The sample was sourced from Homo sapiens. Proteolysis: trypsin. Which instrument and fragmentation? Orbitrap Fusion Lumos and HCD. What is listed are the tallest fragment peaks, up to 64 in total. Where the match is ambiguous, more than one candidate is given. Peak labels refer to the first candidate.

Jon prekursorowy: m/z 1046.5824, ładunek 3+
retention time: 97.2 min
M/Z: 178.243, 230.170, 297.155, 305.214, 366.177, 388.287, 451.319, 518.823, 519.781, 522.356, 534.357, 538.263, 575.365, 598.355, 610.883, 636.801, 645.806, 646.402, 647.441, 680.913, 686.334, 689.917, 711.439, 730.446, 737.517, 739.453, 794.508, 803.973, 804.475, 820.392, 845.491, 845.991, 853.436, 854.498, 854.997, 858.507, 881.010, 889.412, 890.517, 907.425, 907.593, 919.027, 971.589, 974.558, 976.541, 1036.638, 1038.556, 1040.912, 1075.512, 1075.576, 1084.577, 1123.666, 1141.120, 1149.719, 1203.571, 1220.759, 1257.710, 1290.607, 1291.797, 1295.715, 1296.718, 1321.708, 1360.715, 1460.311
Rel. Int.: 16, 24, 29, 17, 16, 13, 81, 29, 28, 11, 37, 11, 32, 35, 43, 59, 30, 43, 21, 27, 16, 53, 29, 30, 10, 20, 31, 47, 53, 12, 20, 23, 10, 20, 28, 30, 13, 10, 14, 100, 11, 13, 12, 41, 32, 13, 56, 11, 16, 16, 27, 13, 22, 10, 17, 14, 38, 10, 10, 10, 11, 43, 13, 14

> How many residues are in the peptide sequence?
Residues: 21.

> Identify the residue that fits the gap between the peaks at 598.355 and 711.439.
The gap equals 113.084 and corresponds to leucine or isoleucine (L/I), which has a residue mass of 113.084.

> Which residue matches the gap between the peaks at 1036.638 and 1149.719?
Gap of 113.081 observed, consistent with residue mass 113.084 for leucine or isoleucine (L/I).

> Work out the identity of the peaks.
305.214 (intact tag), 451.319 (y1), 518.823 (b4++), 534.357 (y2-CH4SO), 575.365 (b5++), 598.355 (y2), 610.883 (b6++), 646.402 (b7++), 647.441 (y3-CH4SO), 680.913 (b8-H2O++), 689.917 (b8++), 711.439 (y3), 730.446 (b9-H2O++), 737.517 (b1), 739.453 (b9++), 794.508 (y4-CH4SO), 803.973 (b10++), 804.475 (b10++ iso1), 845.491 (b11-H2O++), 845.991 (b11-NH3++), 854.498 (b11++), 854.997 (b11++ iso1), 858.507 (y4), 881.010 (b12-H2O++), 907.593 (y5-CH4SO), 971.589 (y5), 1036.638 (b4), 1040.912 (precursor-NH3+++), 1123.666 (y7-CH4SO), 1149.719 (b5), 1220.759 (b6), 1291.797 (b7), 1295.715 (y9-CH4SO), 1296.718 (y9-CH4SO iso1)

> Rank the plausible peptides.
[TMTpro]-K[TMTpro]NGQLAASVETAGDSELFLM[Oxidation]K[TMTpro] - 99%